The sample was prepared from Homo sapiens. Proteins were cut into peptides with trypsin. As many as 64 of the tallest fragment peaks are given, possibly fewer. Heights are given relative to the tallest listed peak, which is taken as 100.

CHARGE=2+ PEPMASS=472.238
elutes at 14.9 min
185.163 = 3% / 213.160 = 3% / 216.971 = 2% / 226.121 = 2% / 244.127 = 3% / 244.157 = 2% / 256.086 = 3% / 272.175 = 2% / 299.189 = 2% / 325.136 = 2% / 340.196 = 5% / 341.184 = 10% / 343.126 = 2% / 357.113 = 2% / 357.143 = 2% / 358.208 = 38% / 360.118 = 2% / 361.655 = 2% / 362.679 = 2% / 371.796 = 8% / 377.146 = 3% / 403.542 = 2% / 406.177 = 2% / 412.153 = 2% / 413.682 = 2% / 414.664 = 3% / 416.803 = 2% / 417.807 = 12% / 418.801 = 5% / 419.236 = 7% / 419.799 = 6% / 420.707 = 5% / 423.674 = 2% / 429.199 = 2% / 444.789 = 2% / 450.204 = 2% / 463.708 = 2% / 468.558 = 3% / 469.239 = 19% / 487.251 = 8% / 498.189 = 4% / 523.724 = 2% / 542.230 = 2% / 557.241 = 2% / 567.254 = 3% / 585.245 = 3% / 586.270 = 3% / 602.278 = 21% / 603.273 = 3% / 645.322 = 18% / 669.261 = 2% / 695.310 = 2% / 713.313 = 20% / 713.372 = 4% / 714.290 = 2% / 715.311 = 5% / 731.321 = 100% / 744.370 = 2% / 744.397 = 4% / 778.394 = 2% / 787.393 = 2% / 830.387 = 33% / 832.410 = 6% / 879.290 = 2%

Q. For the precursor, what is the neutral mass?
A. From (m/z − 1.00728) × 2 we get 942.461 Da.

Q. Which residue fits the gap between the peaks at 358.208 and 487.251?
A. Gap 129.043: glutamate (E), residue mass 129.043.

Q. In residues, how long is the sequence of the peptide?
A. Residue count: 8.

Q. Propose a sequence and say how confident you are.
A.
  IVEDEPNK: 99%

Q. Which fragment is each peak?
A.
358.208  y3
487.251  y4
244.127  y4^2
602.278  y5
731.321  y6
830.387  y7
213.160  b2
586.270  b5
340.196  y3-H2O
341.184  y3-NH3
469.239  y4-H2O
585.245  y5-NH3
713.313  y6-H2O
714.290  y6-NH3
185.163  a2

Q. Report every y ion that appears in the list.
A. y3, y4, y5, y6 and y7.